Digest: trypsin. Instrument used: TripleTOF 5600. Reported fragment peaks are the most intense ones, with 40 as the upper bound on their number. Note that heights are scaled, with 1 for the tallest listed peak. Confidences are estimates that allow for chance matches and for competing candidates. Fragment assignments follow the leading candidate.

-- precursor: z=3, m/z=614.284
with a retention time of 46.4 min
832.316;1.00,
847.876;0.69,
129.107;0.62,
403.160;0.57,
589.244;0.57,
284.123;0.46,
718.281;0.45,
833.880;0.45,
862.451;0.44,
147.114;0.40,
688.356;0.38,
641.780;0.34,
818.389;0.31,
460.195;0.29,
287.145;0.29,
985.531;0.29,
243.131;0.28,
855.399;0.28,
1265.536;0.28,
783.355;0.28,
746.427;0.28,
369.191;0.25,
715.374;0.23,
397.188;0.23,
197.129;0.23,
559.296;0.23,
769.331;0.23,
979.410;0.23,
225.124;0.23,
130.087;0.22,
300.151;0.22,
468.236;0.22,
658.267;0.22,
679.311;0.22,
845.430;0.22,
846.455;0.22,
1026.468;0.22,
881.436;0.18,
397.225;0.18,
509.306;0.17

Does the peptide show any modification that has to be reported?
No, there is none to report.

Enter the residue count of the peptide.
Its length is 14 residues.

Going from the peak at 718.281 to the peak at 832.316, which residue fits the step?
With a residue mass of 114.043, asparagine (N) matches the gap of 114.035.

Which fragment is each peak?
130.087 (y1-NH3), 147.114 (y1), 460.195 (b4), 559.296 (y4), 589.244 (b5), 641.780 (b10(2+)), 718.281 (b6), 783.355 (b12(2+)), 832.316 (b7), 833.880 (y13-H2O(2+)), 845.430 (y6-NH3), 847.876 (b13(2+)), 862.451 (y6), 979.410 (b8), 1265.536 (b10-NH3)

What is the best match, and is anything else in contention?
RMDGEENFFRPWEK (prob. 0.99)

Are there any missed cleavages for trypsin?
The sequence shows 1: after R1.